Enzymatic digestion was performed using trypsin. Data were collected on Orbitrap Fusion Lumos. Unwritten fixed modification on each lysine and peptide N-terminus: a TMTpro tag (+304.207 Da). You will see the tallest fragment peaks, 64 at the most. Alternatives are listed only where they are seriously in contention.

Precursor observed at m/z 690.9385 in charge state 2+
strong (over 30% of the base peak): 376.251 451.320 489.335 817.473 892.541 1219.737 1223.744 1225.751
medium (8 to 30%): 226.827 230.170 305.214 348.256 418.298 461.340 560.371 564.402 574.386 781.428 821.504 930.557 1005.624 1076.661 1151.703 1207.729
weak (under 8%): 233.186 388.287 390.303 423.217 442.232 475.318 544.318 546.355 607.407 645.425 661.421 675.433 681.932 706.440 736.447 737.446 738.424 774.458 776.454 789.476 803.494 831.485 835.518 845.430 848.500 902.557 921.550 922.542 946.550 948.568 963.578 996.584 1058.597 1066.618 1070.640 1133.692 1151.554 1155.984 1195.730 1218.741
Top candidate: ALGVGEVK
Confidence: 80%
Not ruled out: something else (prob. 20%)
Neutral mass: 1379.862 Da
Identified fragments:
cleaved tag	305.214
a1	348.256
b1	376.251
y1	451.320
a2	461.340
b2	489.335
b3	546.355
b4	645.425
y3-18	661.421
precursor-18^2	681.932
y4	736.447
a6	803.494
b6	831.485
y5	835.518
y6	892.541
a7	902.557
b7	930.557
y7	1005.624